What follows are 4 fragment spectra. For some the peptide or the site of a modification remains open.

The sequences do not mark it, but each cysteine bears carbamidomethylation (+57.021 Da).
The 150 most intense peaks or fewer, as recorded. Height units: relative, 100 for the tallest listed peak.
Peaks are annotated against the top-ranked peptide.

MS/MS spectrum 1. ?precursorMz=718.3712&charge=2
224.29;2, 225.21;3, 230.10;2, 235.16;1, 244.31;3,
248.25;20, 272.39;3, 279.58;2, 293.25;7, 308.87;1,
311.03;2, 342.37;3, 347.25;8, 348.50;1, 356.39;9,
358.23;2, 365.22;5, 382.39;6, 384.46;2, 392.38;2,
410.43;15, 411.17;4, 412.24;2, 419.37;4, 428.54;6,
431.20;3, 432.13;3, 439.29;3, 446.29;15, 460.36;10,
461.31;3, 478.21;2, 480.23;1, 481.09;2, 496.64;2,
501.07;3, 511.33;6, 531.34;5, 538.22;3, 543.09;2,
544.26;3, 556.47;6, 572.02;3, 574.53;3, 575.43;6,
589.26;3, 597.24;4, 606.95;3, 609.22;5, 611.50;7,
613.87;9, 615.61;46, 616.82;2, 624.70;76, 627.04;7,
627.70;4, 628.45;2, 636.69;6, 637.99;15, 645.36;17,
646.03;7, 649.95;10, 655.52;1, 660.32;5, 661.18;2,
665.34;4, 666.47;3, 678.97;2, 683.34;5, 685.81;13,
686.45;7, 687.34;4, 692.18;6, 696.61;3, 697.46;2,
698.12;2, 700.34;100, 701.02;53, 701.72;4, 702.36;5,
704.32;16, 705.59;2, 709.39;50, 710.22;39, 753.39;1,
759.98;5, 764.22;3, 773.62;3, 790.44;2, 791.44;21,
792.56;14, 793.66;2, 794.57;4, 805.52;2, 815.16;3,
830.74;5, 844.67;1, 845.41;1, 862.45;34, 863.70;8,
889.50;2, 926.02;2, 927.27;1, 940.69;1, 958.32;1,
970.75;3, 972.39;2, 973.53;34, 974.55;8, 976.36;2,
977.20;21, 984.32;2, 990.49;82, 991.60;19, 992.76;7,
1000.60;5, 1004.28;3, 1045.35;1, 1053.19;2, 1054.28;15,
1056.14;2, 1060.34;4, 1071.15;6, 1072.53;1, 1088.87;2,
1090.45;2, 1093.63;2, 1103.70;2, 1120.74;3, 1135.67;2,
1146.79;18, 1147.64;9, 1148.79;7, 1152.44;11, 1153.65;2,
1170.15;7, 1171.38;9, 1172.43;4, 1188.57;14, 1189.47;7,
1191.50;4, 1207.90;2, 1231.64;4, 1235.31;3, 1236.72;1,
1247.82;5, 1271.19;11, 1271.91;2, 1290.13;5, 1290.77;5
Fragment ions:
ion	m/z
y2	248.25
b5	446.29
y4	460.36
y4 isotope	461.31
y12^2+	624.70
b7	645.36
y6-H2O	686.45
y6	704.32
p-H2O^2+	709.39
y7	791.44
y8	862.45
y9-NH3	973.53
y9-NH3 isotope	974.55
y9	990.49
y9 isotope	991.60
y11	1146.79
y11 isotope	1147.64
b12	1188.57
b12 isotope	1189.47
Top candidate: STTGVQASN(+0.98)ELVTK
Posterior probability: 0.98
Other possibilities: none found
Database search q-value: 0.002
Protein: Peptide hydrolase (M408DRAFT_73840, A0A0C3B2S6)
Observed mass: 1434.728 Da

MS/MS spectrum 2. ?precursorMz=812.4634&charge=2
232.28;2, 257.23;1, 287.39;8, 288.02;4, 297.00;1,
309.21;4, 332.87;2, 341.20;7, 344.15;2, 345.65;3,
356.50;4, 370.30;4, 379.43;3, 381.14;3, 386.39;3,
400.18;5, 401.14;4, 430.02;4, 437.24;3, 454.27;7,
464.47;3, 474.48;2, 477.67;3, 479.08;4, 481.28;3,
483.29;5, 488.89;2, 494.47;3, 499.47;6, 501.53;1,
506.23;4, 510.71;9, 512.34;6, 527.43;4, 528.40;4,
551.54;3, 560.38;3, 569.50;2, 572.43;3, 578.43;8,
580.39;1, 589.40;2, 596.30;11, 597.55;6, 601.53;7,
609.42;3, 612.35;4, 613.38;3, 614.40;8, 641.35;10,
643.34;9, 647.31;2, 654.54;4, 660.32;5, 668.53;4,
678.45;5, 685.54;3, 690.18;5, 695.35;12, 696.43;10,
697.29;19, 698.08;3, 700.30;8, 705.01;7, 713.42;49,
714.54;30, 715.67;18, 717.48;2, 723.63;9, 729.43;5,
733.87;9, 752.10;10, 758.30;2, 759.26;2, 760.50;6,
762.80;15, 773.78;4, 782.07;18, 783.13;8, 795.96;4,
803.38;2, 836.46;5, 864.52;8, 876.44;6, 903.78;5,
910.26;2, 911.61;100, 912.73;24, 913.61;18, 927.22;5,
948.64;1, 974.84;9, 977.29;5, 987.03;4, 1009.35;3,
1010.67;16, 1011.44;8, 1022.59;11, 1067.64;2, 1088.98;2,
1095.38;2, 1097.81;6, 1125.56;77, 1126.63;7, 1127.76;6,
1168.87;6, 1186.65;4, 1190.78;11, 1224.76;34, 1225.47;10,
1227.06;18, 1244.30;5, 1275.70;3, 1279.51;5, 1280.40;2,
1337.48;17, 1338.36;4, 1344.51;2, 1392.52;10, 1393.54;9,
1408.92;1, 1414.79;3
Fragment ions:
ion	m/z
y2	232.28
b4	400.18
b5-H2O	481.28
b5	499.47
y5-NH3	512.34
b6-H2O	596.30
b6	614.40
y6-NH3	641.35
a7	685.54
b7-H2O	695.35
b7	713.42
b7 isotope	714.54
y14^2+	733.87
y9	911.61
y9 isotope	912.73
y10	1010.67
y11	1125.56
y11 isotope	1126.63
y12	1224.76
Top candidate: TGQIVDVPVGQ(+0.98)ALLGR
Posterior probability: 0.90
Other possibilities: none found
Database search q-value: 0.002
Protein: ATP synthase subunit alpha (M408DRAFT_187180, A0A0C2X3P9)
Observed mass: 1622.912 Da

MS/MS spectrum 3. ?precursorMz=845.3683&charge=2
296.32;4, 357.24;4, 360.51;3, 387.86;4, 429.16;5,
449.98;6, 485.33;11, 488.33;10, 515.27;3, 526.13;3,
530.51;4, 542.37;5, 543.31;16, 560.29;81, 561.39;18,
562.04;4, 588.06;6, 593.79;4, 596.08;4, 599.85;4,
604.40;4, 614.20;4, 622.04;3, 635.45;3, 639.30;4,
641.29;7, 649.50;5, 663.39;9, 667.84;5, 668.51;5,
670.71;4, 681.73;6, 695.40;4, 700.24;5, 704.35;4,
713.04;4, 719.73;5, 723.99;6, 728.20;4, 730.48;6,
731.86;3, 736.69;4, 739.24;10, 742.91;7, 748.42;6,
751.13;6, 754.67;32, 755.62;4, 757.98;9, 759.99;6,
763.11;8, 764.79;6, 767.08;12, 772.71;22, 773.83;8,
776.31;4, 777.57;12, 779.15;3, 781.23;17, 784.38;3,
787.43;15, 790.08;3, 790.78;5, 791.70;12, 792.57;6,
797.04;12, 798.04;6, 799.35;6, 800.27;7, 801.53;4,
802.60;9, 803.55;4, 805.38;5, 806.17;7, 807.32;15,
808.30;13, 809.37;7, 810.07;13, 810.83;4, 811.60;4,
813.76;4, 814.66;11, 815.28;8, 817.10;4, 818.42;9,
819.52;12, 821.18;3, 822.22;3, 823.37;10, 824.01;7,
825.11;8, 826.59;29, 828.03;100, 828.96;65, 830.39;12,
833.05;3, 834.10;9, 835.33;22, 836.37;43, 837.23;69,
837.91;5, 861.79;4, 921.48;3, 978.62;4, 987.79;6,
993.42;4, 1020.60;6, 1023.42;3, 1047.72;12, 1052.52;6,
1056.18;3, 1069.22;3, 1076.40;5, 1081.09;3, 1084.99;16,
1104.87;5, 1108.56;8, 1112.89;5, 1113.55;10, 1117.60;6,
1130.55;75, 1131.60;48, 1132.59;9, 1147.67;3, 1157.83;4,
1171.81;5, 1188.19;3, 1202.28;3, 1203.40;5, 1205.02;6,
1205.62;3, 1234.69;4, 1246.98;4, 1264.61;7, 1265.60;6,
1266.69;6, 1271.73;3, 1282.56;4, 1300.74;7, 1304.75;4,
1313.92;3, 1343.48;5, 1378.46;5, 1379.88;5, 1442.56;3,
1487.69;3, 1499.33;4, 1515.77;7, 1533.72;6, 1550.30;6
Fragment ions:
ion	m/z
y3	485.33
b5-NH3	543.31
b5	560.29
b5 isotope	561.39
y4	614.20
p-H2O^2+	836.37
p-NH3^2+	837.23
b10	1076.40
y9-NH3	1113.55
y9	1130.55
y9 isotope	1131.60
b11	1205.62
Top candidate: NHNGDTSISQEFYR, carrying a sodium ion in place of a proton (+21.982 Da) at an undetermined site
Posterior probability: 0.90
Other possibilities: none found
Protein: Probable alpha/beta-glucosidase agdC (M408DRAFT_328656, A0A0C2XLJ6)
Observed mass: 1688.722 Da

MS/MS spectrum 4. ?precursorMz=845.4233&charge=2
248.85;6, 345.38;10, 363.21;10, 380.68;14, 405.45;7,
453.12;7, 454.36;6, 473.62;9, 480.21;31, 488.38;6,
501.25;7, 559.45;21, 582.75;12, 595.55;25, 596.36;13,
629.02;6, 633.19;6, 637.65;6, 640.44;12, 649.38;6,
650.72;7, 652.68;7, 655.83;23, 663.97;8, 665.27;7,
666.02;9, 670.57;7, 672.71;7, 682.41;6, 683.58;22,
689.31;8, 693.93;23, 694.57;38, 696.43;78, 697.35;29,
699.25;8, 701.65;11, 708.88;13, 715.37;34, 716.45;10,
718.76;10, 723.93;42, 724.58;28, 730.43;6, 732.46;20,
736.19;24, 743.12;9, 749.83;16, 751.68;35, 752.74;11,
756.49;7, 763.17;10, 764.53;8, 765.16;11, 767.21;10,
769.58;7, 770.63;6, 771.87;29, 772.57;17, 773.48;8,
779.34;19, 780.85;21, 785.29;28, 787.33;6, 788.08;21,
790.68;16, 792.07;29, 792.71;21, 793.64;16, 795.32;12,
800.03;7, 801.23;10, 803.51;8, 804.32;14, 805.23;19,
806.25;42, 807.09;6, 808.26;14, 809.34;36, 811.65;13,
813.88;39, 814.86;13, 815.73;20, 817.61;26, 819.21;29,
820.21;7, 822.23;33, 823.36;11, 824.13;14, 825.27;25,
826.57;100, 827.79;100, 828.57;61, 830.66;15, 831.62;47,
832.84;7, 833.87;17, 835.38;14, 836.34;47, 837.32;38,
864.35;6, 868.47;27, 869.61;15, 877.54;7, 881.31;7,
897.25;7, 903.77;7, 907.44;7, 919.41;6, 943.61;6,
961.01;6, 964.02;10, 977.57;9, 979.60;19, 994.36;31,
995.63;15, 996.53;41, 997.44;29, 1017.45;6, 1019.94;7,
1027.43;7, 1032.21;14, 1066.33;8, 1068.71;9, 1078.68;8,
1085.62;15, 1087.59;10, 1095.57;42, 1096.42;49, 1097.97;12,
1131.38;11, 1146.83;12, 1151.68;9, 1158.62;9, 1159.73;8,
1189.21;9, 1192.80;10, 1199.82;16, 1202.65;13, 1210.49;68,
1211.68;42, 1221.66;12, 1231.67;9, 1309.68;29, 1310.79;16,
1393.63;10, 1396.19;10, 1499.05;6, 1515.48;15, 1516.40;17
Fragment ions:
ion	m/z
b3-H2O	363.21
b4	480.21
y4	488.38
y5	559.45
y6	696.43
y6 isotope	697.35
y13^2+	723.93
b7-H2O	804.32
b7	822.23
b7 isotope	823.36
p-H2O^2+	836.34
y8	868.47
y8 isotope	869.61
b9	994.36
y9	996.53
y9 isotope	997.44
y10	1095.57
b10	1131.38
b11	1202.65
y11	1210.49
y11 isotope	1211.68
y12	1309.68
y12 isotope	1310.79
Top candidate: NQ(+0.98)HVN(+0.98)VQGDHASIIR
Posterior probability: 0.50
Other possibilities: N(+0.98)QHVN(+0.98)VQGDHASIIR (prob. 0.45)
Protein: beta-glucosidase (M408DRAFT_18815, A0A0C3BQT7)
Observed mass: 1688.832 Da

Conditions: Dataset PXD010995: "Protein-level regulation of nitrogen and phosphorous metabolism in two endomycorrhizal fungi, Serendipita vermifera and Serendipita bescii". Sample source (organism): Serendipita vermifera MAFF 305830. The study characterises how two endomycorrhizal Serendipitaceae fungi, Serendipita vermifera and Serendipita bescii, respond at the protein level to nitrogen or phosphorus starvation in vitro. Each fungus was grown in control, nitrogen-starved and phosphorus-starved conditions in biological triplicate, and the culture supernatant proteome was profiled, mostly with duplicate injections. Protein cleavage by trypsin. Expect fragment mass errors of up to 0.5 m/z.